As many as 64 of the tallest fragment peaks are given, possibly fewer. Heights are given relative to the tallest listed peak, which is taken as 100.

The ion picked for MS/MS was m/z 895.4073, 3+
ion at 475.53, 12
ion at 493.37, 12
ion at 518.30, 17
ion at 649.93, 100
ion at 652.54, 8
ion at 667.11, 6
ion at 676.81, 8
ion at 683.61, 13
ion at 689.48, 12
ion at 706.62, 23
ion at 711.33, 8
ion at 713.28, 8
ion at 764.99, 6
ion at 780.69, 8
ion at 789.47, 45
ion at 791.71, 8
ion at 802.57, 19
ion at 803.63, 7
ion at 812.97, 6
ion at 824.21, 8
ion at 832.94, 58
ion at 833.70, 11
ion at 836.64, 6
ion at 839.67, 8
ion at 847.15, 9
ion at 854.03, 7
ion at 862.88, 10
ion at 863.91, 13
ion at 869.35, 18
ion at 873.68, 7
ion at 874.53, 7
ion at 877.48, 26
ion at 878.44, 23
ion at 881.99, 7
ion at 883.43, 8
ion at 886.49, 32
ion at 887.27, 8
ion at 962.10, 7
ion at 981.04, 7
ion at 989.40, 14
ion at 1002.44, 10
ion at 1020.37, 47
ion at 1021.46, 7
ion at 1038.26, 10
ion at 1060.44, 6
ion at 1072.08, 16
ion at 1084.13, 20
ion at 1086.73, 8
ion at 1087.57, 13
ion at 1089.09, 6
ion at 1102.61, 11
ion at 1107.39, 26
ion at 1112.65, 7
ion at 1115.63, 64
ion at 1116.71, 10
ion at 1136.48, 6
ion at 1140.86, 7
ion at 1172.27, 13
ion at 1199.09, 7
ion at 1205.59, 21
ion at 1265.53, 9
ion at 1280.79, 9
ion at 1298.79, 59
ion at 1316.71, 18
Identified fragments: y(4) (518.30); y(8) (989.40); y(9) +M[+15.9949] (1136.48); y(10) +E (1265.53); y(11)++ +S (676.81); y(13)++ +PQ (789.47); y(14)++ +S (832.94); y(16)++ +EE (962.10); y(18)++ +YG (1072.08); y(19)++ +S (1115.63); y(20)++ +I (1172.27); b(9) (1020.37); b(10) +S (1107.39); b(19)++ (1084.13); b(20)++ +G (1112.65); b(21)++ +W (1205.59); b(9)-H2O (1002.44); b(9) isotope (1021.46)
Putative peptide: IEVISYGEESPQSEM[+15.9949]DNEIGWQK [very high, 99%]
Modifications: oxidation on M15
Molecular formula: C115H174N28O44S
Monoisotopic mass: 2683.1959 Da
Precursor mass error: +1.5 ppm
Matched intensity: 38%
Bond coverage: 13 of 22
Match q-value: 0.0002
Order taken from the database: I1-V3, Y6-G7, P11-Q12, D16-I19, Q22-K23

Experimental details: Species in the dataset: Bathymodiolus thermophilus and Bathymodiolus azoricus. Experimental condition: material: gill tissue. The enzyme used for digestion was trypsin. Fragments were measured at unit resolution, so match them within 0.5 m/z.